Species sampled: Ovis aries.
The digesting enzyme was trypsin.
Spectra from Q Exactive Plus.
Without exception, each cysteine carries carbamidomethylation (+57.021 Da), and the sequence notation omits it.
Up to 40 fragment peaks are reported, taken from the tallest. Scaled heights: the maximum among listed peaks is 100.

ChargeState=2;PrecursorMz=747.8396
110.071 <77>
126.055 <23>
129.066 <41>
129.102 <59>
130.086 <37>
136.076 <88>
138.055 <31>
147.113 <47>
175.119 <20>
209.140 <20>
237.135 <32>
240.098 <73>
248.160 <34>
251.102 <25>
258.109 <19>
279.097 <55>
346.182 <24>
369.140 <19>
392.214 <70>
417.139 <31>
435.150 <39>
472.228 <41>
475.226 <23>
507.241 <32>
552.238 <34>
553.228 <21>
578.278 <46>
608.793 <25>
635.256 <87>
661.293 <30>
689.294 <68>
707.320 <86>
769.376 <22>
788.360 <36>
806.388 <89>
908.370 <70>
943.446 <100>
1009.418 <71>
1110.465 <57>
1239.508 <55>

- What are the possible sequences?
  YDSSVHVEADGSTK
Match confidence: near certain

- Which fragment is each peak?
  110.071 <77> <imm(H)>
126.055 <23> <?>
129.066 <41> <?>
129.102 <59> <y1-18>
130.086 <37> <y1-17>
136.076 <88> <imm(Y)>
138.055 <31> <?>
147.113 <47> <y1>
175.119 <20> <?>
209.140 <20> <internal VH-28>
237.135 <32> <internal VH>
240.098 <73> <?>
248.160 <34> <y2>
251.102 <25> <a2>
258.109 <19> <?>
279.097 <55> <b2>
346.182 <24> <?>
369.140 <19> <?>
392.214 <70> <y4>
417.139 <31> <?>
435.150 <39> <b4-18>
472.228 <41> <y9^2>
475.226 <23> <?>
507.241 <32> <y5>
552.238 <34> <?>
553.228 <21> <?>
578.278 <46> <y6>
608.793 <25> <y12^2>
635.256 <87> <?>
661.293 <30> <a6>
689.294 <68> <b6>
707.320 <86> <y7>
769.376 <22> <?>
788.360 <36> <b7>
806.388 <89> <y8>
908.370 <70> <?>
943.446 <100> <y9>
1009.418 <71> <?>
1110.465 <57> <?>
1239.508 <55> <?>

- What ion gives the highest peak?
  The peak at m/z 943.446 belongs to y9, i.e. the last 9 residues (HVEADGSTK), charge 1+.

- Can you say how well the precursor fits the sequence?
  The deviation from the calculated m/z of 747.8390 is +0.8 ppm.

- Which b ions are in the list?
  b2, b6 and b7.